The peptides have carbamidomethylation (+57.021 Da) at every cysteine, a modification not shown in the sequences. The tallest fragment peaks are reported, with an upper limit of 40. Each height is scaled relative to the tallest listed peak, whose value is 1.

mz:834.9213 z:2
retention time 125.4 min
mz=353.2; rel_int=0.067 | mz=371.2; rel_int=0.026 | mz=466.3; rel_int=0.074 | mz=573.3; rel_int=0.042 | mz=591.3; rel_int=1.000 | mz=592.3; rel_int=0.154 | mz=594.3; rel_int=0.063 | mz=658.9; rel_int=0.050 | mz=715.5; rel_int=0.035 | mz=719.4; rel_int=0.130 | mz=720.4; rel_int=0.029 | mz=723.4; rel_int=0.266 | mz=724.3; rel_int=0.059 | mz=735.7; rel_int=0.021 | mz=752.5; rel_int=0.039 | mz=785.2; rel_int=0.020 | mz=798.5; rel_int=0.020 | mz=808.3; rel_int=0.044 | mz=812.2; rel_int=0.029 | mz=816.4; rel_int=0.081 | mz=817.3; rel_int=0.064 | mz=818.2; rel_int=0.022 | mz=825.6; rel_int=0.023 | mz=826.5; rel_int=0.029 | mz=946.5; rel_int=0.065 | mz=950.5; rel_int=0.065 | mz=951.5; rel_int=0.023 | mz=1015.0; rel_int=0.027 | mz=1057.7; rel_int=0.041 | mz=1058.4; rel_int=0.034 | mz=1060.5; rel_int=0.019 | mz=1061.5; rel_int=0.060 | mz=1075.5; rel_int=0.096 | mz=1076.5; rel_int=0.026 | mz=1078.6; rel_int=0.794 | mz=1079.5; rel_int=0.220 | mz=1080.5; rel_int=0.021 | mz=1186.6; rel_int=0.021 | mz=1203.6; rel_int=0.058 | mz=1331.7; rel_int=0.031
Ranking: {"[Gln->pyro-Glu]-QQLLQELNQPRDGF": "99%"}
Molecular formula: C73H113N21O24; Calculated mass: 1667.8267 Da; Bonds covered: 7 of 13; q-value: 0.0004; Protein: Plasma serine protease inhibitor (SERPINA5, P05154); Location: 112-125; Taxon: Homo sapiens
Matched peaks: 591.3 = y5, 719.4 = y6, 946.5 = y8, 1075.5 = y9, 1203.6 = y10, 658.9 = y11^2, 353.2 = b3, 466.3 = b4, 594.3 = b5, 723.4 = b6, 950.5 = b8, 1078.6 = b9, 1331.7 = b11, 573.3 = y5-H2O, 816.4 = y7-NH3, 1186.6 = y10-NH3, 1060.5 = b9-H2O, 1061.5 = b9-NH3, 592.3 = y5+i, 720.4 = y6+i, 724.3 = b6+i, 951.5 = b8+i, 1076.5 = y9+i, 1079.5 = b9+i

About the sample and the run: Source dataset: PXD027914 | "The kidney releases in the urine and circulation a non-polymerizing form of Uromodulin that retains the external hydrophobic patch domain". Sample species: Homo sapiens. Sample details: method: Orbitrap Fusion Lumos, chymotrypsin digest, CID. Proteins were subjected to digestion with chymotrypsin. MS2 fragmentation method: CID. MS2 resolution: low (0.5 m/z tolerance).